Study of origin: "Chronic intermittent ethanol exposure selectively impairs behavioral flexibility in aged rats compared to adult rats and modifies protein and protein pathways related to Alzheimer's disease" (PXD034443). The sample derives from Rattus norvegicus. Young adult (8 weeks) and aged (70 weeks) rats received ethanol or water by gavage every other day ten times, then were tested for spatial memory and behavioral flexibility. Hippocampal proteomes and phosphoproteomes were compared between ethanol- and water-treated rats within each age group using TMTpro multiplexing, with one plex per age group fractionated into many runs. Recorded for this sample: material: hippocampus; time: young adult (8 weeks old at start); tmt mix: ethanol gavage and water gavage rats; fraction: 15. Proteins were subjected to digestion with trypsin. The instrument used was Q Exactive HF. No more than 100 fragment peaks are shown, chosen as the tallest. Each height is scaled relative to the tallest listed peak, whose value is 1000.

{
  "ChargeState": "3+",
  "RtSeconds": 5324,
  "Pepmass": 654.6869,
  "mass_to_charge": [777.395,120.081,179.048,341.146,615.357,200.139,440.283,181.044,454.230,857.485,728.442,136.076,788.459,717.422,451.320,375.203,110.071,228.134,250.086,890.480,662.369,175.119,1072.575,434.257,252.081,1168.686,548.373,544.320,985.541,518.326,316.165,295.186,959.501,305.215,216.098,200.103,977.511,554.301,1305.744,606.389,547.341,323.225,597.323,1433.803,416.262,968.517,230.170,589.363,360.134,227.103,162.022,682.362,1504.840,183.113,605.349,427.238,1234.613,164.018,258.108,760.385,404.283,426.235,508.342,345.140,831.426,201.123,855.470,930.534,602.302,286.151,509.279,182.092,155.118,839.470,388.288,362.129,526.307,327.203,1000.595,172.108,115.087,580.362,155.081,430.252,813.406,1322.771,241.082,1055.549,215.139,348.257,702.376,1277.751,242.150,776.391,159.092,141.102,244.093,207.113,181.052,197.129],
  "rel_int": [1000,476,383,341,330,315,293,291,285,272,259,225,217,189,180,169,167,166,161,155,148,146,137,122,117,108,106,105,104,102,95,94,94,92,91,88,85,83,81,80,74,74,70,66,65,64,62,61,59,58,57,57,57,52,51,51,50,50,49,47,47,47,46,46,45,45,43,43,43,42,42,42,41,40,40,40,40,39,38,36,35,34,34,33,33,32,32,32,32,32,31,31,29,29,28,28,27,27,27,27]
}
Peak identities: 175.119 y1; 286.151 y2-NH3; 305.215 intact tag; 345.140 internal SQE; 416.262 y3; 434.257 b1; 526.307 y4-H2O; 544.320 y4; 547.341 b2; 615.357 y5; 662.369 b3; 728.442 y6; 777.395 b4; 839.470 y7-H2O; 857.485 y7; 890.480 b5; 959.501 b6-H2O; 968.517 y8-NH3; 977.511 b6; 985.541 y8; 1055.549 y9-NH3; 1072.575 y9; 1234.613 b8
Proposed peptides:
1) [TMTpro]-ELDDISQEIAQLQR | almost certain, 99%
Elemental formula: C77[13C]7H141N21[15N]2O30
Theoretical neutral mass: 1961.0390 Da
Matched intensity: 33%
Cleavages seen: 12 of 13
Protein's organism: Rattus norvegicus
Precursor neutral mass: 1961.039 Da
Stretches of unproven order: L12-Q13